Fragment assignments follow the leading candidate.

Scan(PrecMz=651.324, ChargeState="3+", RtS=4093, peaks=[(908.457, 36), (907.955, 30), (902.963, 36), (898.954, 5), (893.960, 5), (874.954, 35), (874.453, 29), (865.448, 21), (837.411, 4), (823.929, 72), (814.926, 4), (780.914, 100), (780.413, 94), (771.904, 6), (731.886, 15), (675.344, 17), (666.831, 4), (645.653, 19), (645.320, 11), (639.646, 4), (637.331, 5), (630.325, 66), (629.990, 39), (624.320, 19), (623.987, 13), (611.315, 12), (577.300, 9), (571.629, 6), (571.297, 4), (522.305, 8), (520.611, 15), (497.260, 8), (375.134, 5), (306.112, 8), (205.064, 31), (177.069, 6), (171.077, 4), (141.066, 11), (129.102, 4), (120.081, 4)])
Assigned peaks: 522.305 [y(4)], 637.331 [y(5)], 837.411 [y(7)], 497.260 [y(8)++], 611.315 [y(10)++], 675.344 [y(11)++], 731.886 [y(12)++], 780.413 [y(13)++], 823.929 [y(14)++], 874.453 [y(15)++], 902.963 [y(16)++], 205.064 [b(2)], 306.112 [b(3)], 666.831 [y(11)-NH3++], 771.904 [y(13)-NH3++], 814.926 [y(14)-H2O++], 865.448 [y(15)-H2O++], 893.960 [y(16)-H2O++], 141.066 [b(2)-CH4SO], 375.134 [b(4)-H2O], 177.069 [a(2)], 629.990 [p-CH4SO+++], 645.320 [p-H2O+++], 645.653 [p-NH3+++], 120.081 [immonium F], 630.325 [p-CH4SO+++ isotope], 780.914 [y(13)++ isotope], 874.954 [y(15)++ isotope]
Assignment: M(+15.99)GTSPLQIDRAEDRSIF (confident, 99%)
Modified residues: oxidation on M1; Elemental formula: C82H134N24O29S; Backbone bonds with an ion: 11 of 16; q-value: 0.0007; Source protein: Carbamoyl-phosphate synthase [ammonia], mitochondrial (CPS1, P31327); Protein's organism: Homo sapiens; Order not shown by the fragments: I8-D9, A11-E12, R14-F17

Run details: The sample was obtained from Homo sapiens. Was there a digestion step? No, the peptides were measured without protease treatment. Fragmentation by HCD; spectra measured on Orbitrap Fusion Lumos.